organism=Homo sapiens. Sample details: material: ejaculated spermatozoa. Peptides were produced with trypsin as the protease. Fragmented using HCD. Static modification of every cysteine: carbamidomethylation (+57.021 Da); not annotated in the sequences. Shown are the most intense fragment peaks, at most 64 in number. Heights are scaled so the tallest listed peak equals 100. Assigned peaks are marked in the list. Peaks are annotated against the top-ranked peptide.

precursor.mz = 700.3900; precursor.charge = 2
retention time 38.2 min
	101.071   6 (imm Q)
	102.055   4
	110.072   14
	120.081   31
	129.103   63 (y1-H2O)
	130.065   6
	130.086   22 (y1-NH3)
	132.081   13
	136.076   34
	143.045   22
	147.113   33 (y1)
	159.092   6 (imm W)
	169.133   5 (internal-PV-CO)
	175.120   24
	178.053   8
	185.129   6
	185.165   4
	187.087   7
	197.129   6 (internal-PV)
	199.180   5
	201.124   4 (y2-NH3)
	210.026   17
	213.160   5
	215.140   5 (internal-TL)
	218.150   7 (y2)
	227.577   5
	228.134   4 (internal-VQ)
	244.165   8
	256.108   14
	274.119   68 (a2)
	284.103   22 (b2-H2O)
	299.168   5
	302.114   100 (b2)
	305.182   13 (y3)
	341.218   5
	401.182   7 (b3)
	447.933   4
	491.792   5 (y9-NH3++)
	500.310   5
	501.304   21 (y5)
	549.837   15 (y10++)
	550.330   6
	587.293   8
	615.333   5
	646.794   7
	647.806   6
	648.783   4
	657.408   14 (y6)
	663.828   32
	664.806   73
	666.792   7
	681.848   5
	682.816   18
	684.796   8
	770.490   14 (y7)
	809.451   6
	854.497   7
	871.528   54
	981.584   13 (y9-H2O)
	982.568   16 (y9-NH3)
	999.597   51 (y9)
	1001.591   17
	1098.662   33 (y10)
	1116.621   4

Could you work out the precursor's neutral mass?
The expression (m/z − 1.00728) × 2 evaluates to 1398.765 Da.

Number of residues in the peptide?
Length: 12 residues.

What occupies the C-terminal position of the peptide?
Lysine (K).

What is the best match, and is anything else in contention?
N(deam)WVQTLRPVSAK (prob. 0.99)

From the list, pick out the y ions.
y1, y2, y3, y5, y6, y7, y9 and y10.

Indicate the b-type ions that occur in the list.
b2 and b3.

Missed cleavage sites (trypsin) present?
No, none.

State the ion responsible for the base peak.
The peak at m/z 302.114 is the ion b2, which here means the first 2 residues (NW), charge 1+.